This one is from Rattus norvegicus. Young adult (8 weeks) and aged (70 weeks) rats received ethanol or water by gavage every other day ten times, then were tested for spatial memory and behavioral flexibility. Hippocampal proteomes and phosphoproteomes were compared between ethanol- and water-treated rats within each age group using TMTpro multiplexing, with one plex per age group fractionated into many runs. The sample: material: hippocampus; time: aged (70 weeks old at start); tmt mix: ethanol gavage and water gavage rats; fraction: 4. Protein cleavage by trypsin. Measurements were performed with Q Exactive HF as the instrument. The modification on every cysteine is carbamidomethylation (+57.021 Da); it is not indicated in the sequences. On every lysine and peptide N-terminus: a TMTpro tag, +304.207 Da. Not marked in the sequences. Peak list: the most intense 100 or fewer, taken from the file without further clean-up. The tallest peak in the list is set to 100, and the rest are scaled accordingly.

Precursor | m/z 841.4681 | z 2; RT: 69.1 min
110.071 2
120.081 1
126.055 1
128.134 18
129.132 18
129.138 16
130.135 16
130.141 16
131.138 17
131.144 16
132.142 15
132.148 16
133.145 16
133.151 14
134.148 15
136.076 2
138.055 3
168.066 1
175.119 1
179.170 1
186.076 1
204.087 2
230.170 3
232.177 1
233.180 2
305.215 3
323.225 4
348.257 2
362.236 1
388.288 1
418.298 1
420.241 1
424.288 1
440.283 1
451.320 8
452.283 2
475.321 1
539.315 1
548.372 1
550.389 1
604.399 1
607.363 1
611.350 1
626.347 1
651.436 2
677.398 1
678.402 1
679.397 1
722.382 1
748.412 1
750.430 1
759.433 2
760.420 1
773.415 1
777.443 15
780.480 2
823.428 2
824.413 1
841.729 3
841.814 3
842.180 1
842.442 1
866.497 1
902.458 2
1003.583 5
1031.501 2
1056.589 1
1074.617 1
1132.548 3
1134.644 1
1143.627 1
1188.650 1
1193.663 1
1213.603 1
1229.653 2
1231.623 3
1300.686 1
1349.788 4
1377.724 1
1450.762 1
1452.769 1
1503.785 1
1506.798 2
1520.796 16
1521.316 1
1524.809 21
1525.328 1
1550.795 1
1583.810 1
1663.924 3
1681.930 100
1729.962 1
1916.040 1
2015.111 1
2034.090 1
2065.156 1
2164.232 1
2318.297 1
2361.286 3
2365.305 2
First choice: FSSFEETVK (0.90)
Formula: C65[13C]14H122N12[15N]4O23
Calculated mass: 1680.9220 Da
Backbone bonds with an ion: 8 of 8
Observed mass: 1680.922 Da
Order not shown by the fragments: none
Peak annotations: 120.081: imm(F) | 128.134: reporter ion | 129.132: reporter ion | 129.138: reporter ion | 130.135: reporter ion | 130.141: reporter ion | 131.138: reporter ion | 131.144: reporter ion | 132.142: reporter ion | 132.148: reporter ion | 133.145: reporter ion | 133.151: reporter ion | 134.148: reporter ion | 305.215: cleaved tag | 424.288: a1 | 451.320: y1 | 452.283: b1 | 539.315: b2 | 550.389: y2 | 626.347: b3 | 651.436: y3 | 773.415: b4 | 780.480: y4 | 902.458: b5 | 1031.501: b6 | 1056.589: y6 | 1132.548: b7 | 1143.627: y7 | 1213.603: b8-H2O | 1231.623: b8 | 1681.930: precursor